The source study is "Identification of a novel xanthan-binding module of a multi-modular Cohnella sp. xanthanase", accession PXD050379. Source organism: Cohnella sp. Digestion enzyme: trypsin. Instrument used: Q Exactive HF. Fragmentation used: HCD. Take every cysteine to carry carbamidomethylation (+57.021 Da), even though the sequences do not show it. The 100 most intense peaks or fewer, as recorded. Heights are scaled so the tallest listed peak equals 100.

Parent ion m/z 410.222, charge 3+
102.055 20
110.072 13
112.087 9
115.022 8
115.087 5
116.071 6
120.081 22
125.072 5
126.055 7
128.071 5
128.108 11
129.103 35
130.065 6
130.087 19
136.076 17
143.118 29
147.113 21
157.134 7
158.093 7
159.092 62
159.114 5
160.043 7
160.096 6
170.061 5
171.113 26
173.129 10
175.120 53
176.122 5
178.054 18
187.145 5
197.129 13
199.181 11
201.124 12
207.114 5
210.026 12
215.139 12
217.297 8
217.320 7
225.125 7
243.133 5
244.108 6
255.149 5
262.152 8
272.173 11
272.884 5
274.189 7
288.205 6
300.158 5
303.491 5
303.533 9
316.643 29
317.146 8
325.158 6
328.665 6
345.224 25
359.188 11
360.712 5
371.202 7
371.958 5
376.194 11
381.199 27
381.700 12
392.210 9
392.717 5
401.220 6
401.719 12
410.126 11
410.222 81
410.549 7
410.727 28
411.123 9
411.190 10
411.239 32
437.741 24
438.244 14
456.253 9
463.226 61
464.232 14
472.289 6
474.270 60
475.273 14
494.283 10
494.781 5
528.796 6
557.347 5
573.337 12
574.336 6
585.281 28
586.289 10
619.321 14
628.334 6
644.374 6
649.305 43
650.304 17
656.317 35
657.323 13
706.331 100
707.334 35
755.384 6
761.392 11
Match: MRAPEAVEAVR
Confidence in the match: 99%
PTMs: none
Chemical formula: C51H89N17O16S
Theoretical neutral mass: 1227.6394 Da
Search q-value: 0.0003
Protein match: Methionyl-tRNA formyltransferase (fmt, A0ABT6TI61)
Location: 67-77
Observed mass: 1227.644 Da
Residues whose order the peaks leave open: M1-A3, P4-E5
Peak labels: Imm-E at 102.06; Imm-R-17 at 112.09; y1-17 at 158.09; y1 at 175.12; y1 M+1 at 176.12; y2 at 274.19; EAV internal at 300.16; b6^2 at 328.67; y3 at 345.22; b3 at 359.19; p^3 at 410.22; y4-18 at 456.25; y4 at 474.27; y4 M+1 at 475.27; y5 at 573.34; y5 M+1 at 574.34; b5 at 585.28; b5 M+1 at 586.29; y6 at 644.37; b6 at 656.32; b6 M+1 at 657.32; b7 at 755.38
Another precursor seems to contribute: LGWSNSR/2 at m/z 410.21, with b2 at 171.11; y2 at 262.15; y3 at 376.19; y4 at 463.23; y5 at 649.31; y6 at 706.33